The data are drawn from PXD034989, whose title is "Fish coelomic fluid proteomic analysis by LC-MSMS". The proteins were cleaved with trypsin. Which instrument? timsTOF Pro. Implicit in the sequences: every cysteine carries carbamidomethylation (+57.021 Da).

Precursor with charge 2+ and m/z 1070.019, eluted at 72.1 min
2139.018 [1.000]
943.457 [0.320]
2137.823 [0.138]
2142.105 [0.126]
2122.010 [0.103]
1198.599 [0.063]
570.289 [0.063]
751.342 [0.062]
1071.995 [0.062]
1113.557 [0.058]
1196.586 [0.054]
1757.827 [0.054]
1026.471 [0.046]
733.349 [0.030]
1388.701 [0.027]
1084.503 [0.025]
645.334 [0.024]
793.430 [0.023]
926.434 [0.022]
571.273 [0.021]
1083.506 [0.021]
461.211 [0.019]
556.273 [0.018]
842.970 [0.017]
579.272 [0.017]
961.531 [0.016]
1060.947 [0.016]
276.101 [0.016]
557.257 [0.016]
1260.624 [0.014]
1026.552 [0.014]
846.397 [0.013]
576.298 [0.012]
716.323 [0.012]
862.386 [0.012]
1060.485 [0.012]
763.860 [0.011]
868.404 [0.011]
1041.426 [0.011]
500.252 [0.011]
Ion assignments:
| m/z | ion |
|---|---|
| 461.211 | y(4) |
| 645.334 | y(6) +AI |
| 846.397 | y(8) +SN |
| 943.457 | y(9) +P |
| 1113.557 | y(11) +GI |
| 1260.624 | y(12) +F |
| 1388.701 | y(13) +Q |
| 1026.471 | b(9) |
| 1083.506 | b(10) +G |
| 1196.586 | b(11) +I |
| 556.273 | y(5)-H2O |
| 557.257 | y(5)-NH3 |
| 926.434 | y(9)-NH3 |
| 570.289 | b(6)-H2O |
| 571.273 | b(6)-NH3 |
| 733.349 | b(7)-H2O |
| 862.386 | b(8)-NH3 |
| 1084.503 | b(10) isotope |
Peptide call: ATQSSLYQFGIPSNAIDGNR, probability 90%
Formula: C92H143N27O32
Intensity explained: 31%
Bond coverage: 8 of 19
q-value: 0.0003
Residues whose order the peaks leave open: A1-Y7, S13-N14, A15-I16, D17-R20